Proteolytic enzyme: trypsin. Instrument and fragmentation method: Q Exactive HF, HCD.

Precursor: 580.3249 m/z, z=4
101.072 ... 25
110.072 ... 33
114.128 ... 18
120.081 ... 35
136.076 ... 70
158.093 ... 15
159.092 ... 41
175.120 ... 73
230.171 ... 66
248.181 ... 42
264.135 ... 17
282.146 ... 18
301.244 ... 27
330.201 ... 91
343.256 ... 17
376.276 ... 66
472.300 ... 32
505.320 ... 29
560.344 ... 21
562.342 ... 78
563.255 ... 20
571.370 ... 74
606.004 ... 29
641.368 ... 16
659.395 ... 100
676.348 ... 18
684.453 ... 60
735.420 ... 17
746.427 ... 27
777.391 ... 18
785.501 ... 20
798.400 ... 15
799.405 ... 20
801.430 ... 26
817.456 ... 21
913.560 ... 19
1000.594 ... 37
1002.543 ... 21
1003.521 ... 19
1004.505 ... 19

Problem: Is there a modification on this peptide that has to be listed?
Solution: Yes. On the peptide: a TMT 6/10/11-plex tag on the N-terminus and a TMT 6/10/11-plex tag on K18.

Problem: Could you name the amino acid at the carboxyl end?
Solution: Lysine (K).

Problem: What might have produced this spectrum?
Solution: {"(+229.16)-EIVLTQSPTTMAASPGEK(+229.16)": "confident, 98%"}

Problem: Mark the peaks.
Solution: y4 at 659.40, y4²⁺ at 330.20, y3 at 562.34, b3 at 571.37, y1 at 376.28, cleaved tag at 230.17, b4 at 684.45, b7 at 1000.59, b2 at 472.30, y2 at 505.32, y5 at 746.43, Q immonium at 101.07, b5 at 785.50, b6 at 913.56